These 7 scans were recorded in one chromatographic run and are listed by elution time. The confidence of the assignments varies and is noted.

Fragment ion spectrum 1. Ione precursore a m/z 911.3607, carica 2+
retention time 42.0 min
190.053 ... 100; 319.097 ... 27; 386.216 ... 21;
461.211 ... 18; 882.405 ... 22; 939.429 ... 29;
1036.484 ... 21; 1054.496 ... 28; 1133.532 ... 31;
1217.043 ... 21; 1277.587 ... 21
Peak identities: y3+ (386.216); b1+ (190.053); b2+ (319.097); y9-H3PO4+ (882.405); y10-H3PO4+ (939.429); y11-H3PO4+ (1036.484); y12-H3PO4+ (1133.532); y14-H3PO4+ (1277.587)
Matches: {"(+42.01)-M(+15.99)EAGSGPPGGPGSES(+79.97)PNR": "75%", "(+42.01)-M(+15.99)EAGSGPPGGPGS(+79.97)ESPNR": "15%"}
Too few site-determining ions to place the modification firmly.

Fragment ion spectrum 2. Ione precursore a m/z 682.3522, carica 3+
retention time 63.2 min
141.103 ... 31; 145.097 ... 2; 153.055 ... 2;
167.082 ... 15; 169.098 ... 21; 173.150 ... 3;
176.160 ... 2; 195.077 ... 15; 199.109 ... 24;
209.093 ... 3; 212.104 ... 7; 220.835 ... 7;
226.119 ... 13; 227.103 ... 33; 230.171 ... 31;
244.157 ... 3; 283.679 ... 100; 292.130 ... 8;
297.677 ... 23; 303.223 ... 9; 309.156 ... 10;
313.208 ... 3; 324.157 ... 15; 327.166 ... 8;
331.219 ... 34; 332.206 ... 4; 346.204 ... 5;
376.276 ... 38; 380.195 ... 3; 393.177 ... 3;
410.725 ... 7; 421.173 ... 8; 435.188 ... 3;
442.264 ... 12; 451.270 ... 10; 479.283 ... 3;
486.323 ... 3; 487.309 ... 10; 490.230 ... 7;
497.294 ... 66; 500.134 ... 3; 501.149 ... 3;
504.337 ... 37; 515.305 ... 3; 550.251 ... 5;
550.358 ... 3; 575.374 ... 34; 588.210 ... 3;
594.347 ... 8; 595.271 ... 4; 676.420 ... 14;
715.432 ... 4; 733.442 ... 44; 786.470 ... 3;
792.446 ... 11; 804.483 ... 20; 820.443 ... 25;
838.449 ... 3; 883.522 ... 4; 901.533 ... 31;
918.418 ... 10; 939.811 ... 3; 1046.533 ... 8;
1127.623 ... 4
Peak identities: y1+ (376.276); y2+ (504.337); y3+ (575.374); y4+ (676.420); y5+ (733.442); y6+ (804.483); y7+ (901.533); y7++ (451.270); y9+ (1127.623); b1+ (331.219); b3+ (595.271); b6+ (918.418); y2-H2O+ (486.323); y2-NH3+ (487.309); y2-NH3++ (244.157); y5-H2O+ (715.432); y6-H2O+ (786.470); y7-H2O+ (883.522); y7-H2O++ (442.264); b3-H3PO4+ (497.294); b4-H3PO4+ (594.347); b6-H3PO4+ (820.443); b8-H3PO4+ (1046.533); a1+ (303.223); int. PA-CO (141.103); int. PA (169.098); int. PE-CO (199.109); int. PE-H2O (209.093); int. PAG (226.119); int. PE (227.103); int. PPE (324.157); int. PAGT (327.166); int. PPEPE (550.251); int. PS(+79.97)PPE (588.210); tag ion (230.171)
Matches: {"(+229.16)-TPS(+79.97)PPEPEPAGTAQK(+229.16)": "98%"}

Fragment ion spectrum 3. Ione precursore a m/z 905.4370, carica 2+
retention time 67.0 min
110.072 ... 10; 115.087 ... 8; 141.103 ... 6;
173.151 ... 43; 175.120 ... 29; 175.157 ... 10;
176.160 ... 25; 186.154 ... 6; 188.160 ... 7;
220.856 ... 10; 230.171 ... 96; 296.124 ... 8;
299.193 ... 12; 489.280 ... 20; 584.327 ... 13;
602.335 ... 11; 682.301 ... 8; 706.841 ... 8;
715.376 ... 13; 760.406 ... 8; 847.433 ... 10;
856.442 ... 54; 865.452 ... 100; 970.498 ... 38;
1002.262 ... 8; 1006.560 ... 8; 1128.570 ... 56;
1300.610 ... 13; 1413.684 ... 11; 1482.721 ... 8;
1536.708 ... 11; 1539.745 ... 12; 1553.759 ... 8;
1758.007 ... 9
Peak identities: y1+ (175.120); y5+ (489.280); y7+ (715.376); y10+ (970.498); y12+ (1128.570); y14+ (1300.610); b4+ (682.301); b4-H3PO4+ (584.327); parent-H3PO4++ (856.442); tag ion (230.171)
Matches: {"(+229.16)-S(+79.97)LGDASPSAPESVGAR": "90%"}

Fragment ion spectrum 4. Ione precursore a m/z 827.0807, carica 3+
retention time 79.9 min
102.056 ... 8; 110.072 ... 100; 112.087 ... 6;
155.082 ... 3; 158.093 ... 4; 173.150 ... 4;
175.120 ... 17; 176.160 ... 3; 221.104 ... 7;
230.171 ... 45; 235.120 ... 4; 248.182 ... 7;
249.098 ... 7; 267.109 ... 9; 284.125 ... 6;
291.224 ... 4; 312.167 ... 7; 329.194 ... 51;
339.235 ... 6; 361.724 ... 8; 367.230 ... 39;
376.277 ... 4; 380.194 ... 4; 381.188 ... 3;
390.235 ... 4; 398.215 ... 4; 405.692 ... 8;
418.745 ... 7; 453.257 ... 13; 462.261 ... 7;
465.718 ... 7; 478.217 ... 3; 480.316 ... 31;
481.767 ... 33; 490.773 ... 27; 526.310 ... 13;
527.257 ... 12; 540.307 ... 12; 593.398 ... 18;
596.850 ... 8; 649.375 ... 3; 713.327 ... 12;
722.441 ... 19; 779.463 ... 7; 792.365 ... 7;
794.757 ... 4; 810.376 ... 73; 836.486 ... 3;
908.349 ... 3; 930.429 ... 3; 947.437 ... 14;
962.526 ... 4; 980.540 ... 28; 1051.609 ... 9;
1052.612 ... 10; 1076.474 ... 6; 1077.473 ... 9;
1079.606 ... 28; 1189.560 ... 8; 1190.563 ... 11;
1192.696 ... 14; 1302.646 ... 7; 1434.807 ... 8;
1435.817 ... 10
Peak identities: y1+ (175.120); y3+ (329.194); y8+ (908.349); b1+ (367.230); b2+ (480.316); b3+ (593.398); b4+ (722.441); b4++ (361.724); b5+ (779.463); b5++ (390.235); b6+ (836.486); b6++ (418.745); b7++ (462.261); b8+ (980.540); b8++ (490.773); b9+ (1079.606); b9++ (540.307); b10+ (1192.696); b10++ (596.850); b12+ (1434.807); y1-NH3+ (158.093); y3-NH3+ (312.167); y4-H3PO4+ (398.215); y5-H3PO4+ (527.257); y7-H3PO4+ (713.327); y8-H3PO4+ (810.376); y8-H3PO4++ (405.692); y9-H3PO4+ (947.437); y10-H3PO4+ (1076.474); y11-H3PO4+ (1189.560); y12-H3PO4+ (1302.646); b7-H2O++ (453.257); b8-H2O+ (962.526); b8-H2O++ (481.767); a1+ (339.235); a9+ (1051.609); int. PG (155.082); int. HP (235.120); int. EH-H2O (249.098); int. EH (267.109); int. PGE (284.125); int. IEH (380.194); Imm-E (102.056); Imm-H (110.072); Imm-R-NH3 (112.087); tag ion (230.171); a9+ iso1 (1052.612); y11-H3PO4+ iso1 (1190.563); b12+ iso1 (1435.817)
Matches: {"(+229.16)-HILEGGSGVIIEHPGEES(+79.97)PGR": "99%"}

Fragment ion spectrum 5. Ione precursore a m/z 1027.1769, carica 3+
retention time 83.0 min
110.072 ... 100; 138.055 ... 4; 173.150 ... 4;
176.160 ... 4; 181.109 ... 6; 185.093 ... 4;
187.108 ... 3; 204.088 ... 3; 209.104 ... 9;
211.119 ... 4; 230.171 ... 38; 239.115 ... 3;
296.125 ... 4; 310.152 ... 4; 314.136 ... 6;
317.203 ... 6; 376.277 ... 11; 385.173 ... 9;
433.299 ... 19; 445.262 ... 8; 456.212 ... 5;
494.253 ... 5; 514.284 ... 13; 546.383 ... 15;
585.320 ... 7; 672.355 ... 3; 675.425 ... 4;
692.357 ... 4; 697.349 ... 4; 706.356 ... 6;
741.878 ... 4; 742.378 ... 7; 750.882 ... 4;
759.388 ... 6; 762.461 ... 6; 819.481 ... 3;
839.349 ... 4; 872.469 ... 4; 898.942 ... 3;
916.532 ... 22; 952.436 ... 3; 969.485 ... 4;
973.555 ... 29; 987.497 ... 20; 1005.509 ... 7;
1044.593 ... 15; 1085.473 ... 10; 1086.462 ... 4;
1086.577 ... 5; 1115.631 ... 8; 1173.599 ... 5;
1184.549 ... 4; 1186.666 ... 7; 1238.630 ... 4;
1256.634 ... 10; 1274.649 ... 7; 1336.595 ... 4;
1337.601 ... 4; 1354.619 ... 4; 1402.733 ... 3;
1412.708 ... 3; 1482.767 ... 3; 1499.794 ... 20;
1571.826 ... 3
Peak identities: y1+ (376.277); y2+ (433.299); y3+ (546.383); y4+ (675.425); y5+ (762.461); y6+ (819.481); y7+ (916.532); y8+ (973.555); y9+ (1044.593); y10+ (1115.631); y11+ (1186.666); y13+ (1402.733); y14+ (1499.794); b1+ (317.203); b2+ (445.262); b8+ (1085.473); b9+ (1184.549); b3-H3PO4+ (514.284); b4-H3PO4+ (585.320); b5-H3PO4+ (672.355); b6-H3PO4+ (759.388); b6-H2O+ (839.349); b7-H3PO4+ (872.469); b7-H2O+ (952.436); b8-H3PO4+ (987.497); b10-H3PO4+ (1173.599); b11-H3PO4+ (1274.649); b11-H2O+ (1354.619); b12-H3PO4++ (706.356); b13-H3PO4++ (741.878); b18-H3PO4++ (969.485); int. HA-CO (181.109); int. PS (185.093); int. VS (187.108); int. HA (209.104); int. TH-CO (211.119); int. TH (239.115); int. PSE-H2O (296.125); int. THA (310.152); int. PSE (314.136); int. APSE (385.173); int. PSEAA (456.212); Imm-H (110.072); tag ion (230.171); b13-H3PO4++ iso1 (742.378)
Matches: {"(+229.16)-SQS(+79.97)ASSIDVSTHAPSEAAAGPGSELGK(+229.16)": "90%", "(+229.16)-SQSAS(+79.97)SIDVSTHAPSEAAAGPGSELGK(+229.16)": "5%"}
Too few site-determining ions to place the modification firmly.

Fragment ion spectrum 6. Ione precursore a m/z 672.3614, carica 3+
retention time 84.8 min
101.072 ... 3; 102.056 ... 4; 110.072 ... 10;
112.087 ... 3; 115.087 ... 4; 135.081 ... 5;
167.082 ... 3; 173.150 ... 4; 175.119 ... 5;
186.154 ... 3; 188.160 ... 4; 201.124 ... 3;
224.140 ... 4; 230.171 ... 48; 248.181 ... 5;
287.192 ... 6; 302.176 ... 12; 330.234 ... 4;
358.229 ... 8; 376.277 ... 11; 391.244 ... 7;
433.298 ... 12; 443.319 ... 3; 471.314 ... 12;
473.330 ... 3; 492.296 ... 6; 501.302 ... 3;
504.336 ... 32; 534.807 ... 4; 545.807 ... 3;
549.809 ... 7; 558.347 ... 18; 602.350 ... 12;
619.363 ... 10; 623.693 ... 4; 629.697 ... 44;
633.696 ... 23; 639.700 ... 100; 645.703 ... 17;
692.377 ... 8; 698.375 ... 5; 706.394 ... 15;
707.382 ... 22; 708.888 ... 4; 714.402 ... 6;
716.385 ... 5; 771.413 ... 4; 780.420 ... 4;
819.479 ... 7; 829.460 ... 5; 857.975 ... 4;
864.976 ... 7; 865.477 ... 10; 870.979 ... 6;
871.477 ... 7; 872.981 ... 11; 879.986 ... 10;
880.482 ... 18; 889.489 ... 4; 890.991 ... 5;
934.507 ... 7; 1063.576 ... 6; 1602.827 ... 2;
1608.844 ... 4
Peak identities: y1+ (376.277); y2+ (433.298); y3+ (504.336); y4+ (619.363); y5+ (706.394); y6+ (819.479); y7+ (934.507); y8++ (545.807); y9++ (602.350); b1+ (287.192); b2+ (358.229); b3+ (471.314); b4+ (558.347); b6-H3PO4+ (714.402); b8-H3PO4++ (492.296); b9-H3PO4++ (549.809); b12-H3PO4++ (707.382); b14-H3PO4++ (771.413); a2+ (330.234); a3+ (443.319); parent-H3PO4+++ (639.700); int. LS (201.124); Imm-R-NH3 (112.087); tag ion (230.171)
Matches: {"(+229.16)-GALSSS(+79.97)LRDLSDAGK(+229.16)": "65%", "(+229.16)-GALSS(+79.97)SLRDLSDAGK(+229.16)": "30%"}
Too few site-determining ions to place the modification firmly.

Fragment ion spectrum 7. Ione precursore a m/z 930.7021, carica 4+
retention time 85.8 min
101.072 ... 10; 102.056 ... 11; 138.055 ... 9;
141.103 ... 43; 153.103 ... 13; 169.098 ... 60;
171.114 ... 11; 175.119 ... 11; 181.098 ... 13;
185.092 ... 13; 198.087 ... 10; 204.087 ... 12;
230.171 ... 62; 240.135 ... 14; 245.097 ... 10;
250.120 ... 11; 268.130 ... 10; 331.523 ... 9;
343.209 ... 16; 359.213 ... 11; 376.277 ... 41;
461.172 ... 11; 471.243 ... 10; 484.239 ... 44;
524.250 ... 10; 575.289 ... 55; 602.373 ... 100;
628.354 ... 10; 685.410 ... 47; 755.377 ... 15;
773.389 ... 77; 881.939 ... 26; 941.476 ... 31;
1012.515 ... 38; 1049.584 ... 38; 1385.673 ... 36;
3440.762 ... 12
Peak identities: y1+ (376.277); y3+ (602.373); y6++ (484.239); b1+ (359.213); b3+ (575.289); b5+ (773.389); b7+ (941.476); b8+ (1012.515); b12+ (1385.673); y4-H3PO4+ (685.410); y4-H3PO4++ (343.209); b5-H2O+ (755.377); int. PA-CO (141.103); int. PA (169.098); int. PS (185.092); int. PAA (240.135); int. PM(+15.99) (245.097); int. PM(+15.99)DT (461.172); Imm-Q (101.072); Imm-E (102.056); tag ion (230.171)
Matches: {"(+229.16)-ESEPTPAASNTAPM(+15.99)DTTGAQAPALPTPST(+79.97)PEK(+229.16)": "90%"}

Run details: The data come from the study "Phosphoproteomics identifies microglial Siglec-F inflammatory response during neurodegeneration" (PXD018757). Sample: Mus musculus. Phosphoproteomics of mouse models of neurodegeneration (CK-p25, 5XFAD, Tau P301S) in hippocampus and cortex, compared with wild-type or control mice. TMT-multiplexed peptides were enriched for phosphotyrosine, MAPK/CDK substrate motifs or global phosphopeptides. Experimental condition: method: TMT labelled, phosphopeptide enrichment, LC-MS/MS. The protease here was trypsin. Spectra were acquired by HCD fragmentation.